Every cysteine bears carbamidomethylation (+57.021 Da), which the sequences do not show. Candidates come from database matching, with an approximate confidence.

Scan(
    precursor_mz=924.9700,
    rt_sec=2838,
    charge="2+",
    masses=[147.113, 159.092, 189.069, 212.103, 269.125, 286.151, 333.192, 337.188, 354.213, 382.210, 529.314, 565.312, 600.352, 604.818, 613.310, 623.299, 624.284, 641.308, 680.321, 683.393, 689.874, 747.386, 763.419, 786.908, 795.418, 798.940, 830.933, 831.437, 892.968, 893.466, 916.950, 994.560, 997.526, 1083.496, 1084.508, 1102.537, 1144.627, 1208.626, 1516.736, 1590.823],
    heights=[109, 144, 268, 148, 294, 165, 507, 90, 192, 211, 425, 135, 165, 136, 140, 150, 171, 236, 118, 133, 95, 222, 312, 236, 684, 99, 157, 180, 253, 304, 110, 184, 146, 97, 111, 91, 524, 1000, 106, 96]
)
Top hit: GMAPNGLPNHIM(ox)APVWK
How sure: 0.99
Modifications: oxidation on M12
Explained intensity: 87%
Bonds covered: 10 of 16
Source protein: General transcription factor 3C polypeptide 2 (GTF3C2, Q8WUA4)
Precursor neutral mass: 1847.925 Da
Stretches of unproven order: G1-M2, P4-N5, G6-L7, P8-N9, H10-I11, P14-V15
Ion assignments: 1208.626 is y10; 795.418 is y14++; 1144.627 is y10-CH4SO; 333.192 is y2; 529.314 is y4; 763.419 is y14-CH4SO++; 893.466 is p-CH4SO++ 13C; 269.125 is int(PNG); 189.069 is b2; 892.968 is p-CH4SO++; 641.308 is b7; 786.908 is y14-NH3++; 747.386 is y6; 382.210 is int(PNGL); 831.437 is y15++ 13C; 624.284 is b7-NH3; 600.352 is y5; 830.933 is y15++; 623.299 is b7-H2O; 212.103 is int(PN); 997.526 is y8; 159.092 is immonium W; 613.310 is a7; 604.818 is y10++; 683.393 is y6-CH4SO; 680.321 is int(PNHIM(ox)A); 147.113 is y1; 1516.736 is b15; 798.940 is y15-CH4SO++; 689.874 is y12++; 1102.537 is b11

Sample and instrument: The sample is from Homo sapiens. The proteins were cleaved with trypsin. Spectra were acquired by HCD fragmentation.